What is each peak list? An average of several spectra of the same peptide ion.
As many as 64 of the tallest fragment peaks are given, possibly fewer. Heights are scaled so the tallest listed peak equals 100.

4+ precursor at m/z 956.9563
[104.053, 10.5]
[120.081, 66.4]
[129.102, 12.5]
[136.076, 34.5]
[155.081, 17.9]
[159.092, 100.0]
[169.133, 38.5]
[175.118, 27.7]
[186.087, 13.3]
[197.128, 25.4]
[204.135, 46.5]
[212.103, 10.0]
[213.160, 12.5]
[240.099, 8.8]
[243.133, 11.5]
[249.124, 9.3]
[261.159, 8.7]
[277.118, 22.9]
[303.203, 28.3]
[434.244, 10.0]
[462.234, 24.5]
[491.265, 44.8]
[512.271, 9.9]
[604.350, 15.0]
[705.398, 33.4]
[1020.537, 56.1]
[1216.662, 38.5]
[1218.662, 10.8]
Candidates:
1. FSLNC(+57.02)PEANLSEWEQVIFEEAN(+0.98)PVSEVTIGMVGK | 45%
2. FSLNC(+57.02)PEAN(+0.98)LSEWEQVIFEEANPVSEVTIGMVGK | 35%
3. FSLN(+0.98)C(+57.02)PEANLSEWEQVIFEEANPVSEVTIGMVGK | 5%
The peaks do not settle the modification site.
Protein: CTP synthase (pyrG, P0A7E5) | Position in protein: 264-297
Ions assigned for the first candidate: Imm-M 104.053 | Imm-F 120.081 | y1-H2O 129.102 | Imm-W 159.092 | internal PV-CO 169.133 | internal AN 186.087 | internal PV 197.128 | y2 204.135 | internal VI 213.160 | internal FE-CO 249.124 | internal IF 261.159 | internal FE 277.118 | y3 303.203 | y4 434.244 | b4 462.234 | y5 491.265 | internal PVSEV 512.271 | y6 604.350 | y7 705.398 | y10 1020.537 | y12 1216.662

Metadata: Species: Escherichia coli. The fragmentation method was HCD.